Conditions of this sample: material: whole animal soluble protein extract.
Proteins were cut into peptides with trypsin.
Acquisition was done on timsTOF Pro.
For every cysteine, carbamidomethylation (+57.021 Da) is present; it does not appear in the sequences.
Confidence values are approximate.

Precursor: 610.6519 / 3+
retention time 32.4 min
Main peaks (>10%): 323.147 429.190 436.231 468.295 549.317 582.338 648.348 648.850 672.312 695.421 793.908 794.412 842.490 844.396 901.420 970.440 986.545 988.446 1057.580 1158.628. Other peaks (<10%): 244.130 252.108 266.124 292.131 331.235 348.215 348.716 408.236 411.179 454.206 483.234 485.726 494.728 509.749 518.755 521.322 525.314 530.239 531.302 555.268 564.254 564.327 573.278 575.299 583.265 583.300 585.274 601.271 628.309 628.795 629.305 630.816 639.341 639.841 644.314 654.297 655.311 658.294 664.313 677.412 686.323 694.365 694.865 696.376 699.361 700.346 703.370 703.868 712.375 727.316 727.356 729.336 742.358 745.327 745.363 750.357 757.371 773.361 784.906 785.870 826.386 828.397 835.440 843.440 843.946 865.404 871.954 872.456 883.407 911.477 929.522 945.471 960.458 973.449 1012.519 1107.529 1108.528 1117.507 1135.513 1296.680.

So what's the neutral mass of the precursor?
1828.934 Da, where the mass equals 3 times (m/z − 1.00728).

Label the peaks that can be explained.
331.235	y(3)
468.295	y(4)
525.314	y(5)
582.338	y(6)
695.421	y(7)
348.215	y(7)++
842.490	y(8)
929.522	y(9)
986.545	y(10)
1057.580	y(11)
1158.628	y(12)
648.348	y(13)++
712.375	y(14)++
793.908	y(15)++
843.440	y(16)++
871.954	y(17)++
244.130	b(3)
672.312	b(6)
773.361	b(7)
844.396	b(8)
901.420	b(9)
988.446	b(10)
494.728	b(10)++
1135.513	b(11)
750.357	b(15)++
785.870	b(16)++
639.341	y(13)-H2O++
639.841	y(13)-NH3++
703.370	y(14)-H2O++
703.868	y(14)-NH3++
784.906	y(15)-H2O++
654.297	b(6)-H2O
826.386	b(8)-H2O
883.407	b(9)-H2O
970.440	b(10)-H2O
485.726	b(10)-H2O++
1117.507	b(11)-H2O
644.314	b(13)-H2O++
745.363	a(7)
960.458	a(10)
1107.529	a(11)
252.108	int(GGH)
266.124	int(QH)
292.131	int(YQ)
323.147	int(GGHA)
429.190	int(YQH)
530.239	int(YQHT)
648.850	y(13)++ isotope
794.412	y(15)++ isotope
843.946	y(16)++ isotope
872.456	y(17)++ isotope
1108.528	a(11) isotope

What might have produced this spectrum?
SGVYQHTAGSFLGGHAIK
Match confidence: very high

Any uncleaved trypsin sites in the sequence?
The peptide contains none.

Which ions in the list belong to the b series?
b3, b6, b7, b8, b9, b10, b11, b15 and b16.

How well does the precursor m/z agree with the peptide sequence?
theoretical_mz=610.6480; error=+6.5 ppm.

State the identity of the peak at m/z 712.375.
Identity of m/z 712.375: y(14)++ - the last 14 residues (QHTAGSFLGGHAIK), charge 2+.